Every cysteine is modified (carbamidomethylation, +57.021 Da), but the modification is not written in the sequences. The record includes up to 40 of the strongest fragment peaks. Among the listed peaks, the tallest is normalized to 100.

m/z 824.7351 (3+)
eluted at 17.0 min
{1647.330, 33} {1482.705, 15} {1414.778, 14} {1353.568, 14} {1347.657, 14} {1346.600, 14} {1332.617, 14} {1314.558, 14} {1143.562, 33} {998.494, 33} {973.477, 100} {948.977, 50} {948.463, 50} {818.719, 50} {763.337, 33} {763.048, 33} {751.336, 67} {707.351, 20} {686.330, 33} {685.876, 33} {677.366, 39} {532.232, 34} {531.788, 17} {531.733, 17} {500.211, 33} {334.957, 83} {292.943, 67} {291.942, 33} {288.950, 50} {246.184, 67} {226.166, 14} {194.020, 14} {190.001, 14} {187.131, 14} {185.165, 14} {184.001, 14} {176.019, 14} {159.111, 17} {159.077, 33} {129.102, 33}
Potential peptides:
- GEGSFVDEHTVNVKPIDGSEEVK - possible
Identified fragments:
- y(1)-H2O, 129.10
- a(2), 159.08
- y(2), 246.18
- y(7), 763.34
- precursor-H2O(3+), 818.72
- y(17)(2+), 948.46
- y(9), 973.48
- y(21)(2+), 1143.56
- b(14)-NH3, 1482.71

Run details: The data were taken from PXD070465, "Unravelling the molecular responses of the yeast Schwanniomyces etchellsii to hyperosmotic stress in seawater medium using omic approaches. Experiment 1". Sample details: organism: Schwanniomyces etchellsii; strain: CECT 11406; material: yeast cells. Enzymatic digestion was performed using trypsin. The instrument in this experiment was TripleTOF 6600+.